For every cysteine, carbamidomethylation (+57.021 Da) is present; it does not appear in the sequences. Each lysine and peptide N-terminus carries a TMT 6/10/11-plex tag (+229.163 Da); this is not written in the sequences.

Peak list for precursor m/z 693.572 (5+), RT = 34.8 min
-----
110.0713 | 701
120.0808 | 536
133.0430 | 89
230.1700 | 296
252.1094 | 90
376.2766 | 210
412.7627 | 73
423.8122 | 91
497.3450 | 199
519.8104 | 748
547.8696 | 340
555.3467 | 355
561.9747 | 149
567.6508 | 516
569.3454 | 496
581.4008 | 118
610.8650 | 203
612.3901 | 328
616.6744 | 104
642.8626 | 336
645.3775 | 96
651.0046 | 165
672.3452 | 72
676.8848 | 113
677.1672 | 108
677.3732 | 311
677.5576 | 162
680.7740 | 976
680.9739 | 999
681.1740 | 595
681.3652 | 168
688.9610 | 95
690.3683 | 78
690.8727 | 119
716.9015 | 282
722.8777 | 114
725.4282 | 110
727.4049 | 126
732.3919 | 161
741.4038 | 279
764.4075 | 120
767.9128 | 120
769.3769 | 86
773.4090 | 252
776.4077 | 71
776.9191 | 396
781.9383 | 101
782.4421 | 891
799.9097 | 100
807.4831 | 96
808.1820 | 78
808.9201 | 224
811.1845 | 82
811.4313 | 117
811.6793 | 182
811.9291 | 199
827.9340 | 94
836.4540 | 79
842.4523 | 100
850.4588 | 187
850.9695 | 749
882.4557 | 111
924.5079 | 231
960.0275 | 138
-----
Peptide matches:
#1 LVRPEVDVM[Oxidation]CTAFHDNE[Dehydrated]ETFLKK 35%
#2 LVRPEVDVM[Oxidation]CTAFHD[Dehydrated]NEETFLKK 35%
#3 LVRPEVDVM[Oxidation]CTAFHDNEE[Dehydrated]TFLKK 15%
These differ only in where the modification sits.
Protein match: Albumin (ALB, P02768)
Protein positions: 139-161
Peaks accounted for (first sequence): 680.9739 precursor-CH4SO^5 13C | 680.7740 precursor-CH4SO^5 | 782.4421 y9^2 | 850.9695 y10^2 | 519.8104 b7^2 | 110.0713 immonium H | 681.1740 precursor-CH4SO^5 13C2 | 120.0808 immonium F | 567.6508 y10^3 | 569.3454 b8^2 | 547.8696 y5^2 | 642.8626 b9^2 | 612.3901 y6^2 | 230.1700 intact tag | 773.4090 b11^2 | 924.5079 y11^2 | 808.9201 b12^2 | 376.2766 y1 | 497.3450 y4^2 | 960.0275 y12^2 | 581.4008 b3-NH3 | 722.8777 b10^2 | 882.4557 b13^2 | 616.6744 y11^3 | 799.9097 b12-H2O^2 | 842.4523 y10-NH3^2 | 423.8122 y3^2 | 133.0430 immonium C(cam) | 412.7627 b5^2

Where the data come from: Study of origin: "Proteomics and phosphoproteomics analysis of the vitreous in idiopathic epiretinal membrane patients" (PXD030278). Sample species: Homo sapiens. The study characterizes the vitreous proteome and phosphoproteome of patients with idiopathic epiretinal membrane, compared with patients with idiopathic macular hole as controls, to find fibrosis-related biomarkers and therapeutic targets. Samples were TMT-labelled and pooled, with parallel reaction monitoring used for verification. Experimental condition: material: vitreous humor. Protease used: trypsin. Tandem mass spectra were obtained on Orbitrap Exploris 480 by means of HCD fragmentation.